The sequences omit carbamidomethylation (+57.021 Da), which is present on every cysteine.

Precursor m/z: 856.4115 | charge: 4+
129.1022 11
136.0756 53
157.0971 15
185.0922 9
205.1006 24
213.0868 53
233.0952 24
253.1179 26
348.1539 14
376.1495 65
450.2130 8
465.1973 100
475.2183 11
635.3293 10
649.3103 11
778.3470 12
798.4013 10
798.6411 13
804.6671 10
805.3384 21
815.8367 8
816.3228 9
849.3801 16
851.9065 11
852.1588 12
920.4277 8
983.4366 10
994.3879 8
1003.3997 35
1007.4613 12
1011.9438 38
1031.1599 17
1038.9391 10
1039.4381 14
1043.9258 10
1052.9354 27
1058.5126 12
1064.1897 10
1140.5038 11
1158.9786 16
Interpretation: TMVGGQLKNLTGSLGGGEDKGDGDKSAAEAQGMSR [0.90]
Elemental formula: C137H232N44O54S2
Theoretical neutral mass: 3421.6202 Da
Matched intensity: 31%
Backbone bonds with an ion: 12 of 34
Peak identities:
129.1022 11 unassigned
136.0756 53 unassigned
157.0971 15 unassigned
185.0922 9 unassigned
205.1006 24 a2
213.0868 53 unassigned
233.0952 24 b2
253.1179 26 unassigned
348.1539 14 unassigned
376.1495 65 unassigned
450.2130 8 y4
465.1973 100 unassigned
475.2183 11 unassigned
635.3293 10 b13-H2O²⁺
649.3103 11 y6
778.3470 12 y7
798.4013 10 unassigned
798.6411 13 unassigned
804.6671 10 unassigned
805.3384 21 unassigned
815.8367 8 unassigned
816.3228 9 unassigned
849.3801 16 y8
851.9065 11 parent-H2O⁴⁺
852.1588 12 parent-NH3⁴⁺
920.4277 8 y9
983.4366 10 y20²⁺
994.3879 8 unassigned
1003.3997 35 unassigned
1007.4613 12 y10
1011.9438 38 y21²⁺
1031.1599 17 y32³⁺
1038.9391 10 unassigned
1039.4381 14 unassigned
1043.9258 10 unassigned
1052.9354 27 unassigned
1058.5126 12 b22²⁺
1064.1897 10 y33³⁺
1140.5038 11 y24²⁺
1158.9786 16 unassigned

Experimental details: Sample species: Homo sapiens. The digest was prepared with trypsin. The experiment used HCD for fragmentation.